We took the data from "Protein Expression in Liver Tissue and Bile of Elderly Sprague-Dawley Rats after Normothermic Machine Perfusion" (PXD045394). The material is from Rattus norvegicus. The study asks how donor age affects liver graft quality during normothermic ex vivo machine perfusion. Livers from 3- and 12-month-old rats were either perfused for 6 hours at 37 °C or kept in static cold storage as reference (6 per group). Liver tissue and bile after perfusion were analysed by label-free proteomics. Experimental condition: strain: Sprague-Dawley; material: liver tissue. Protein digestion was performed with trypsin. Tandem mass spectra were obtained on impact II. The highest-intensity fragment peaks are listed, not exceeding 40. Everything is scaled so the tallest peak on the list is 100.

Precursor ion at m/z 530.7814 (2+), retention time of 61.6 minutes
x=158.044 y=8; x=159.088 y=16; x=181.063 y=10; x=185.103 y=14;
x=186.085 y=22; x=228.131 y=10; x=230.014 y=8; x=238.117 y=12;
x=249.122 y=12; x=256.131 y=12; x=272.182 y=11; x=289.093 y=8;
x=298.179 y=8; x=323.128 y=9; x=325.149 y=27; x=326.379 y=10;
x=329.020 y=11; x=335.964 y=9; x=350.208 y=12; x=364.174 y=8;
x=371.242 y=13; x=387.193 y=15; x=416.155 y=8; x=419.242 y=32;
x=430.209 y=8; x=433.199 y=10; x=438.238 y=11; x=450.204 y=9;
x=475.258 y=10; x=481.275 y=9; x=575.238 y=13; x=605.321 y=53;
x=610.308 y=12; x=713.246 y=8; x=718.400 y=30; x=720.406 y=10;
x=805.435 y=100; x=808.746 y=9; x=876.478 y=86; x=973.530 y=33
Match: SPASIWLMR
Estimated confidence: 99%
Mods: none | Molecular formula: C48H77N13O12S | Monoisotopic mass: 1059.5535 Da | Mass error: -5.0 ppm | Bond coverage: 6 of 8 | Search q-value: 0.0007 | Protein's organism: Rattus norvegicus | Precursor neutral mass: 1059.548 Da | Specificity: one end was not made by the enzyme | Residues whose order the peaks leave open: L7-R9
Annotation:
x=158.044 y=8 "?"; x=159.088 y=16 "?"; x=181.063 y=10 "?"; x=185.103 y=14 "?";
x=186.085 y=22 "?"; x=228.131 y=10 "a3+"; x=230.014 y=8 "?"; x=238.117 y=12 "b3-H2O+";
x=249.122 y=12 "?"; x=256.131 y=12 "b3+"; x=272.182 y=11 "?"; x=289.093 y=8 "?";
x=298.179 y=8 "?"; x=323.128 y=9 "?"; x=325.149 y=27 "b4-H2O+"; x=326.379 y=10 "?";
x=329.020 y=11 "?"; x=335.964 y=9 "?"; x=350.208 y=12 "?"; x=364.174 y=8 "?";
x=371.242 y=13 "?"; x=387.193 y=15 "?"; x=416.155 y=8 "?"; x=419.242 y=32 "y3+";
x=430.209 y=8 "?"; x=433.199 y=10 "?"; x=438.238 y=11 "b5-H2O+"; x=450.204 y=9 "?";
x=475.258 y=10 "?"; x=481.275 y=9 "?"; x=575.238 y=13 "?"; x=605.321 y=53 "y4+";
x=610.308 y=12 "?"; x=713.246 y=8 "?"; x=718.400 y=30 "y5+"; x=720.406 y=10 "?";
x=805.435 y=100 "y6+"; x=808.746 y=9 "?"; x=876.478 y=86 "y7+"; x=973.530 y=33 "y8+"